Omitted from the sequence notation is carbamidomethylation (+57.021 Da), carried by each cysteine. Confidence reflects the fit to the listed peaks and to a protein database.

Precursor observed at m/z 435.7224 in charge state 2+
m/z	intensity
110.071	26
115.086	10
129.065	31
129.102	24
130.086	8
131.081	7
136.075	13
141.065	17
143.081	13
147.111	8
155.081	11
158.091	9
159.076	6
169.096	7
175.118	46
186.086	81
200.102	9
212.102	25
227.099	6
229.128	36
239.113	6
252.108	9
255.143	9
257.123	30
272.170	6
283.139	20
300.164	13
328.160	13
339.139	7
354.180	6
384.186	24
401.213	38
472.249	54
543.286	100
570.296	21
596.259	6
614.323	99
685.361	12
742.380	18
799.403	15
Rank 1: AGGAAAAPER (prob. 99%)
Precursor error: -6.1 ppm; Matched intensity: 74%; Backbone bonds with an ion: 8 of 9; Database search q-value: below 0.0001; Protein: Protein mono-ADP-ribosyltransferase PARP12 (PARP12, Q9H0J9); Position in protein: 55-64; Species: Homo sapiens; Observed mass: 869.430 Da
Ions assigned: 115.086 = internal-AA-CO; 129.065 = b2; 143.081 = internal-AA; 158.091 = a3; 169.096 = internal-AP; 175.118 = y1; 186.086 = b3; 200.102 = internal-GAA; 227.099 = internal-PE; 229.128 = a4; 239.113 = b4-H2O; 257.123 = b4; 300.164 = a5; 328.160 = b5; 384.186 = y3-NH3; 401.213 = y3; 472.249 = y4; 543.286 = y5; 614.323 = y6; 685.361 = y7; 742.380 = y8; 799.403 = y9

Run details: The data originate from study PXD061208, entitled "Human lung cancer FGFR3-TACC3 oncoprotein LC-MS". The sample was prepared from Homo sapiens. Conditions of this sample: strain: A549; material: cell lysate immunoprecipitate; extract: anti-FLAG immunoprecipitation. The protease used was trypsin. Spectra were acquired by HCD fragmentation; the instrument was Orbitrap Exploris 480.